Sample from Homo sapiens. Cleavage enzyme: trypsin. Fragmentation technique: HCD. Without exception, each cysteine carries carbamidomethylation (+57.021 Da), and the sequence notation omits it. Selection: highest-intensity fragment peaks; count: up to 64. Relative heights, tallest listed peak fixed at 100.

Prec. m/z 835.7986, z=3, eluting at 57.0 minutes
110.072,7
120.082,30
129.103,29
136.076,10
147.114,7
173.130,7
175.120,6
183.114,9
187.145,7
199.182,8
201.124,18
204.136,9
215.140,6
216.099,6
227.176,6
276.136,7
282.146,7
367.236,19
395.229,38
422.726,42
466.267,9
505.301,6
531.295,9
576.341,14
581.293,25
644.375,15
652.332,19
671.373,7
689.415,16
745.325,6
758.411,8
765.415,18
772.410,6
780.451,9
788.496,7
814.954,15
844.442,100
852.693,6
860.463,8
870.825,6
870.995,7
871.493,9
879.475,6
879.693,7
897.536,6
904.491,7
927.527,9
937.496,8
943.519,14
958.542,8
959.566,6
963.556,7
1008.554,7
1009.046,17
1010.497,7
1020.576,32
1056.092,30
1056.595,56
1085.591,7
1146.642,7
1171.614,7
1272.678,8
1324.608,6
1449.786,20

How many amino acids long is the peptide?
Residue count: 23.

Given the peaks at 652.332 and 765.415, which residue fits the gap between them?
Peak-to-peak difference 113.083; matches leucine or isoleucine (L/I), residue mass 113.084.

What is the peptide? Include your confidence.
(-17.03)-QVALADAILINKTDLVPEEDVKK (confident)

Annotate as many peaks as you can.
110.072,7 [n/a]
120.082,30 [n/a]
129.103,29 [y1-H2O]
136.076,10 [n/a]
147.114,7 [y1]
173.130,7 [n/a]
175.120,6 [n/a]
183.114,9 [a2]
187.145,7 [n/a]
199.182,8 [internal IL-CO]
201.124,18 [n/a]
204.136,9 [n/a]
215.140,6 [n/a]
216.099,6 [n/a]
227.176,6 [internal IL]
276.136,7 [n/a]
282.146,7 [b3]
367.236,19 [a4]
395.229,38 [b4]
422.726,42 [y7++]
466.267,9 [b5]
505.301,6 [n/a]
531.295,9 [n/a]
576.341,14 [n/a]
581.293,25 [b6]
644.375,15 [n/a]
652.332,19 [b7]
671.373,7 [n/a]
689.415,16 [n/a]
745.325,6 [n/a]
758.411,8 [n/a]
765.415,18 [b8]
772.410,6 [n/a]
780.451,9 [n/a]
788.496,7 [n/a]
814.954,15 [n/a]
844.442,100 [y7]
852.693,6 [n/a]
860.463,8 [n/a]
870.825,6 [n/a]
870.995,7 [y15++]
871.493,9 [b17-NH3++]
879.475,6 [n/a]
879.693,7 [n/a]
897.536,6 [n/a]
904.491,7 [n/a]
927.527,9 [y16++]
937.496,8 [n/a]
943.519,14 [y8]
958.542,8 [n/a]
959.566,6 [n/a]
963.556,7 [n/a]
1008.554,7 [n/a]
1009.046,17 [b19++]
1010.497,7 [n/a]
1020.576,32 [y18++]
1056.092,30 [y19++]
1056.595,56 [y9]
1085.591,7 [n/a]
1146.642,7 [n/a]
1171.614,7 [y10]
1272.678,8 [y11]
1324.608,6 [n/a]
1449.786,20 [b14]

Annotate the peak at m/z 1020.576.
The peak at m/z 1020.576 is assigned to y18++, which represents the last 18 residues (DAILINKTDLVPEEDVKK), charge 2+.